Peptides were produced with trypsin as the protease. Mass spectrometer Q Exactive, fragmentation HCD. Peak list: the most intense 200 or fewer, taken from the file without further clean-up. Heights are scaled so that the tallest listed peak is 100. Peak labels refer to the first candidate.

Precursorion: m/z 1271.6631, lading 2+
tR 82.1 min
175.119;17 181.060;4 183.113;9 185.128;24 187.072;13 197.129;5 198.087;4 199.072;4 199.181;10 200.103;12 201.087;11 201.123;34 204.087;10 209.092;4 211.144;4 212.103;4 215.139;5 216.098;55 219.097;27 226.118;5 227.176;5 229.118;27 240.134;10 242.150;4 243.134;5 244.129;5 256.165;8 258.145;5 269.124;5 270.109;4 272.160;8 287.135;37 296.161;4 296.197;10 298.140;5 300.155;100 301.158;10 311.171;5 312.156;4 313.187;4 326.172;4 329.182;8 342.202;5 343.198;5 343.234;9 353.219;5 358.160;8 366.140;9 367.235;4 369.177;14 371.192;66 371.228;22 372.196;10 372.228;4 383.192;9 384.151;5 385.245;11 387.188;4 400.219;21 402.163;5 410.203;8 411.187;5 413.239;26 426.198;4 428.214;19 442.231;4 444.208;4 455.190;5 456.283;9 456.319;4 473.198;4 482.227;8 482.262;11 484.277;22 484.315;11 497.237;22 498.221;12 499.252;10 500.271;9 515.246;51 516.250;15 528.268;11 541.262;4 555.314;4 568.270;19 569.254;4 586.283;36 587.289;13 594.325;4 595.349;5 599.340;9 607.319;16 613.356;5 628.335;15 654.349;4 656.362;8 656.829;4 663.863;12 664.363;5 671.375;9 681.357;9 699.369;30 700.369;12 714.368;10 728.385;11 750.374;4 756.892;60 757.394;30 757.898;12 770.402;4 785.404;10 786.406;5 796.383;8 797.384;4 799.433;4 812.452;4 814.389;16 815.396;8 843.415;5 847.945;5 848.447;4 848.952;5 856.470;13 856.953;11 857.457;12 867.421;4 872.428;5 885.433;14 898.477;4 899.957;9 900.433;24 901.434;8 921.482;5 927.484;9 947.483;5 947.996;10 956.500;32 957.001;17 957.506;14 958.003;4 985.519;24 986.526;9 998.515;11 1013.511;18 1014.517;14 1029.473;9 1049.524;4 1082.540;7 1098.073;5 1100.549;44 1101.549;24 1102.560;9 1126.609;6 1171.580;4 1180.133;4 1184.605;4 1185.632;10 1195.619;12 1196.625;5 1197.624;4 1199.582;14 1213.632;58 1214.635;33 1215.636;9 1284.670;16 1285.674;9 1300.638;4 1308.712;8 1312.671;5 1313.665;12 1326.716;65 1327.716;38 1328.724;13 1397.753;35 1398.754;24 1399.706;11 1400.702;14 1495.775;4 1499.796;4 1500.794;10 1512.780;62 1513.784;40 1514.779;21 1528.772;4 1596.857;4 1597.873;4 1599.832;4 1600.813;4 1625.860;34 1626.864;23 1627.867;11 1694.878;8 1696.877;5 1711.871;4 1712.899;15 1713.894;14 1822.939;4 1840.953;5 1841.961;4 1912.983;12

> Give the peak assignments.
219.097 y2 +AE, 201.123 b2 +IS, 371.228 b4 +LG, 484.315 b5 +L, 613.356 b6 +E, 728.385 b7 +D, 856.470 b8 +K, 985.519 b9 +E, 1100.549 b10 +D, 1213.632 b11 +L, 1326.716 b12 +I, 663.863 b12++, 1397.753 b13 +A, 1512.780 b14 +D, 756.892 b14++, 1625.860 b15 +I, 1712.899 b16 +S, 856.953 b16++, 1840.953 b17 +Q, 956.500 b18++ +A, 201.087 y2-H2O, 900.433 y9-NH3, 1013.511 y10-NH3, 1199.582 y12-NH3, 1312.671 y13-NH3, 183.113 b2-H2O, 296.197 b3-H2O, 353.219 b4-H2O, 595.349 b6-H2O, 1082.540 b10-H2O, 1195.619 b11-H2O, 1308.712 b12-H2O, 1694.878 b16-H2O, 847.945 b16-H2O++, 1822.939 b17-H2O, 947.996 b18-NH3++, 343.234 a4, 456.319 a5, 1185.632 a11, 1597.873 a15, 185.128 int. IA, 187.072 int. AD, 198.087 int. SQ-H2O, 199.181 int. LI-CO, 200.103 int. QA, 215.139 int. LE-CO, 216.098 int. SQ, 227.176 int. LI, 229.118 int. DL, 240.134 int. KE-H2O, 243.134 int. LE, 244.129 int. DK, 256.165 int. AIA, 258.145 int. KE, 269.124 int. SQA-H2O, 287.135 int. SQA, 300.155 int. GLE, 311.171 int. ISQ-H2O, 313.187 int. QAL, 329.182 int. ISQ, 342.202 int. DLI, 358.160 int. LED, 371.192 int. ALDA, 387.188 int. ADIS, 400.219 int. ISQA, 413.239 int. LGLE, 428.214 int. QALD, 444.208 int. DISQ, 301.158 int. GLE M+1, 372.196 int. ALDA M+1, 372.228 b4 M+1, 664.363 b12++ M+1, 757.394 b14++ M+1, 757.898 b14++ M+2, 848.447 b16-H2O++ M+1, 848.952 b16-H2O++ M+2, 857.457 b16++ M+1, 901.434 y9-NH3 M+1, 957.001 b18++ M+1, 957.506 b18++ M+2, 958.003 b18++ M+3, 986.526 b9 M+1, 1014.517 y10-NH3 M+1, 1101.549 b10 M+1, 1102.560 b10 M+2, 1196.625 b11-H2O M+1, 1197.624 b11-H2O M+2, 1214.635 b11 M+1, 1215.636 b11 M+2, 1327.716 b12 M+1, 1328.724 b12 M+2, 1398.754 b13 M+1, 1513.784 b14 M+1, 1514.779 b14 M+2, 1626.864 b15 M+1, 1627.867 b15 M+2, 1713.894 b16 M+1, 1841.961 b17 M+1

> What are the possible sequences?
1. ISLGLEDKEDLIADISQALDAIAE (confidence 0.99)

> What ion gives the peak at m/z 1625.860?
Ion: b15. m/z: 1625.860. Corresponds to the first 15 residues (ISLGLEDKEDLIADI), charge 1+.